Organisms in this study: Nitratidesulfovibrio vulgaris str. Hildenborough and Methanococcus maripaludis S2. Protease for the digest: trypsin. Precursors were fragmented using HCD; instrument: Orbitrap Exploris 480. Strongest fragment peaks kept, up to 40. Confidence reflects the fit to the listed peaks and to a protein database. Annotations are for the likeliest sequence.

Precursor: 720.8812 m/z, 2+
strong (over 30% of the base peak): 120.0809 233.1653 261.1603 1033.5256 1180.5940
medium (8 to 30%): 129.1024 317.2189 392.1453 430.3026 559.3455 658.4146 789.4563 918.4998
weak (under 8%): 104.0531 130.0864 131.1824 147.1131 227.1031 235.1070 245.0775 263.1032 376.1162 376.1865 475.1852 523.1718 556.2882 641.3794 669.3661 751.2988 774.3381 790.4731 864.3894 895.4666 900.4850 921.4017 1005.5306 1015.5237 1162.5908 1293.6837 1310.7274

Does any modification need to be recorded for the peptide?
Nope.

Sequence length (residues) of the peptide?
Residue count: 12.

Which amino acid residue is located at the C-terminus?
K = lysine.

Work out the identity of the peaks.
147.1131 y_1, 317.2189 y_3, 430.3026 y_4, 559.3455 y_5, 658.4146 y_6, 789.4563 y_7, 918.4998 y_8, 1033.5256 y_9, 1180.5940 y_10, 1293.6837 y_11, 261.1603 b_2, 129.1024 y_1-H2O, 130.0864 y_1-NH3, 900.4850 y_8-H2O, 1015.5237 y_9-H2O, 1162.5908 y_10-H2O, 864.3894 b_7-H2O, 233.1653 a_2, 235.1070 internal FD-CO, 245.0775 internal DE, 263.1032 internal FD, 376.1162 internal DEM, 376.1865 internal LFD, 392.1453 internal FDE, 475.1852 internal DEMV, 104.0531 imm. M, 120.0809 imm. F

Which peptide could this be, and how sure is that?
FLFDEMVELGIK
Est. probability: 0.99
Other candidates: none close

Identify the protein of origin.
Carbamoyl phosphate synthase small chain (carA, Q6LWW5, Methanococcus maripaludis), residues 348 to 359.

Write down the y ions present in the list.
y1, y3, y4, y5, y6, y7, y8, y9, y10 and y11.

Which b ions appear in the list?
b2.